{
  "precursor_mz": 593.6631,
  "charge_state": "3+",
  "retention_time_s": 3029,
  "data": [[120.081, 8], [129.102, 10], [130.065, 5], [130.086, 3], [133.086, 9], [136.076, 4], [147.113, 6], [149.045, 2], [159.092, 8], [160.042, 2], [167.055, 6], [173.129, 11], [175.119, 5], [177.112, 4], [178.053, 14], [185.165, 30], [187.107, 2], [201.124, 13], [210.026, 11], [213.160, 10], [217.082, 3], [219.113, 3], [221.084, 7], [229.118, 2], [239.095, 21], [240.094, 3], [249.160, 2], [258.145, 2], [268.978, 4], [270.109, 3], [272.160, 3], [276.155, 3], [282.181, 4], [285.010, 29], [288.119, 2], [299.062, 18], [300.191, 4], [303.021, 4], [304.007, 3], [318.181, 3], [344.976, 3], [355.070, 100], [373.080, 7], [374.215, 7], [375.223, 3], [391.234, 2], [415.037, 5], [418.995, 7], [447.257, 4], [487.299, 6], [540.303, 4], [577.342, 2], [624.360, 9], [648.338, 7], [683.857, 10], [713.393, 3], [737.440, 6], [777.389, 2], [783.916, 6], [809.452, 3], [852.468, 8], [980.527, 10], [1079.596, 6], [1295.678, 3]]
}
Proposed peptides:
* LVSLASEVQDLHLAQR (confidence 99%)
PTMs: none
Precursor error: -0.7 ppm
Bond coverage: 12 of 15
Organism: Homo sapiens
Observed mass: 1777.967 Da
Order not shown by the fragments: L1-V2, S6-E7, A14-Q15
Fragment assignments:
y(1)+ 175.119
a(2)+ 185.165
b(2)+ 213.160
internal ASE-H2O 270.109
internal SLA 272.160
b(3)-H2O+ 282.181
internal ASE 288.119
b(3)+ 300.191
y(3)+ 374.215
y(4)+ 487.299
y(9)++ 540.303
y(5)+ 624.360
y(11)++ 648.338
y(12)++ 683.857
y(6)+ 737.440
y(14)++ 783.916
y(7)+ 852.468
y(8)+ 980.527
y(9)+ 1079.596
y(11)+ 1295.678

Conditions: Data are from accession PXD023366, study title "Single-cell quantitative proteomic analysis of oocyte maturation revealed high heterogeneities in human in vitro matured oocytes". The sample was sourced from Homo sapiens. Protein digestion was performed with trypsin. How were the spectra acquired? On Q Exactive HF, using HCD.